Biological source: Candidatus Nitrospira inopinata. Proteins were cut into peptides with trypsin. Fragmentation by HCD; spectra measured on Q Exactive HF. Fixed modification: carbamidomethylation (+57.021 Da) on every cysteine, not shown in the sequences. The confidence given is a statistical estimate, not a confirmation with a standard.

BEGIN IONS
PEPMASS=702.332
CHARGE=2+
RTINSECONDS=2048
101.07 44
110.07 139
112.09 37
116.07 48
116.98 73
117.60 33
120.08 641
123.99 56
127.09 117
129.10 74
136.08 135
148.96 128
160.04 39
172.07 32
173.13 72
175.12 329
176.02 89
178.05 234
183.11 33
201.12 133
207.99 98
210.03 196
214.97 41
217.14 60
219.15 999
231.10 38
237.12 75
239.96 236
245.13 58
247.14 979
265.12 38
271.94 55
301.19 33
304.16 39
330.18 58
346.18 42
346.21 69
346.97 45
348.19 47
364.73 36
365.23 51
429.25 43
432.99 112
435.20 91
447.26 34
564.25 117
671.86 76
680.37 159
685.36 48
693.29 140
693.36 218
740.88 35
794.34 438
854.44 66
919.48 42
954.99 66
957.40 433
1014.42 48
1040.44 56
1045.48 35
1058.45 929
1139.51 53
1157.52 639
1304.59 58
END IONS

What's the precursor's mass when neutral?
In daltons, 1402.649, from (m/z − 1.00728) × 2.

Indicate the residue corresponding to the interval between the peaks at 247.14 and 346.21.
A gap of 99.07 fits valine (V), residue mass 99.07.

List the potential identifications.
1. VFVTYTEEMER - 0.99

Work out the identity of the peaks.
112.09 = imm(R-NH3) | 120.08 = imm(F) | 136.08 = imm(Y) | 173.13 = VT-CO internal | 175.12 = y1 | 183.11 = VT-H2O internal | 201.12 = VT internal | 219.15 = a2 | 231.10 = TE internal | 237.12 = TY-CO internal | 247.14 = b2 | 265.12 = TY internal | 304.16 = y2 | 330.18 = FVT-H2O internal | 346.21 = b3 | 348.19 = FVT internal | 429.25 = b4-H2O | 435.20 = y3 | 447.26 = b4 | 564.25 = y4 | 693.29 = y5 | 693.36 = b6-H2O | 794.34 = y6 | 957.40 = y7 | 1040.44 = y8-H2O | 1058.45 = y8 | 1139.51 = y9-H2O | 1157.52 = y9 | 1304.59 = y10

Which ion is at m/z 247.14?
The identity of the m/z 247.14 peak is b2: the first 2 residues (VF), charge 1+.

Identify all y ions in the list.
y1, y2, y3, y4, y5, y6, y7, y8, y9 and y10.

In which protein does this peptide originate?
Co-chaperonin GroES (groS, A0A0S4KUC6), residues 22 to 32.

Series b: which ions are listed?
b2, b3 and b4.